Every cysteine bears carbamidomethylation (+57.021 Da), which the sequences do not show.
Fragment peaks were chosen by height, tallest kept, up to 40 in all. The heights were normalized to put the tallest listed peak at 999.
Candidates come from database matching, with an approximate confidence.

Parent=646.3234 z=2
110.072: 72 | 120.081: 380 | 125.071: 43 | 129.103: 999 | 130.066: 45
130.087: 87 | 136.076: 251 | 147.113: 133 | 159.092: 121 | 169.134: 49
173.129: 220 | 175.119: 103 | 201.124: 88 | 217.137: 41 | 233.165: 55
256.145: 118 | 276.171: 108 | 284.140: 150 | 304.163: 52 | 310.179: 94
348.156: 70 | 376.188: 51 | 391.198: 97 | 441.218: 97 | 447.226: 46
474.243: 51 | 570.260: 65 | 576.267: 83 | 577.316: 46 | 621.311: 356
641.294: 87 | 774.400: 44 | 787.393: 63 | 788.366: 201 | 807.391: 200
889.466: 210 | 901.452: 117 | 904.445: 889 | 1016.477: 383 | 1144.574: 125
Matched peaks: {"120.08": "imm F", "129.10": "y1-H2O", "130.09": "y1-NH3", "136.08": "imm Y", "147.11": "y1", "276.17": "b2", "310.18": "y2", "348.16": "int. FAE", "376.19": "int. DIF", "391.20": "b3", "441.22": "y3", "447.23": "int. DIFA", "570.26": "y4", "641.29": "y5", "788.37": "y6", "901.45": "y7", "1016.48": "y8", "1144.57": "y9"}
Proposed peptides:
1. FKDIFAEMYK (0.99)
PTMs: none | Molecular formula: C62H90N12O16S | Calculated mass: 1290.6318 Da | Mass error: +0.3 ppm | Share of listed intensity explained: 52% | Cleavages seen: 9 of 9 | Protein: Isocitrate dehydrogenase [NADP] (Tb11.03.0230, Q387G0) | Protein positions: 222-231 | Neutral mass: 1290.632 Da | Order not fixed by the main ion series: none

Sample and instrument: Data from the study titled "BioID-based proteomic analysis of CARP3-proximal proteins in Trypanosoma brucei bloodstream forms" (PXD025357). The sample was prepared from Trypanosoma brucei. BioID streptavidin enrichment; short SDS-PAGE single band, reduction, alkylation, in-gel trypsin digest; nanoLC C18 108 min gradient on Q Exactive, positive mode, top-12 data-dependent HCD. The sample: material: cells; time: bloodstream form. For digestion, trypsin was used. Instrument = Q Exactive. Where isotope peaks gave a fragment's charge, it was converted to its singly charged m/z.